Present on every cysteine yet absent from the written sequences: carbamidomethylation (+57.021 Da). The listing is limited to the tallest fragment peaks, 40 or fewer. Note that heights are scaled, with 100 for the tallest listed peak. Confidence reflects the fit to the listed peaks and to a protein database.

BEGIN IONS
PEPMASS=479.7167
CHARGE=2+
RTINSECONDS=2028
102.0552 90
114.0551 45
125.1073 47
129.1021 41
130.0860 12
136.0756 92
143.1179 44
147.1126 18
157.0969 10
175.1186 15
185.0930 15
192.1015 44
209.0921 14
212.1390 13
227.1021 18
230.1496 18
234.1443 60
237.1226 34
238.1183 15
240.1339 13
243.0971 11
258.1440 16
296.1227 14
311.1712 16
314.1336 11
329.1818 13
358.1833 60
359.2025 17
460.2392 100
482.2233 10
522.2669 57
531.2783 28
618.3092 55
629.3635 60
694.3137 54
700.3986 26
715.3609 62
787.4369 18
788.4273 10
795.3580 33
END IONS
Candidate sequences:
  YTGDYPSR [0.99]
Modifications: none; Formula: C42H59N11O15; Source protein: Unconventional myosin-VIIb (Myo7b, Q99MZ6); Organism: Mus musculus; Order not shown by the fragments: G3-D4, P6-S7
Annotation: 136.0756 is Y immonium, 522.2669 is y4, 694.3137 is y6, 237.1226 is a2, 795.3580 is y7, 359.2025 is y3, 175.1186 is y1

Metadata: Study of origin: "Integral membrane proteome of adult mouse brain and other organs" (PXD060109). Material from Mus musculus was analysed. Proteins were cut into peptides with trypsin.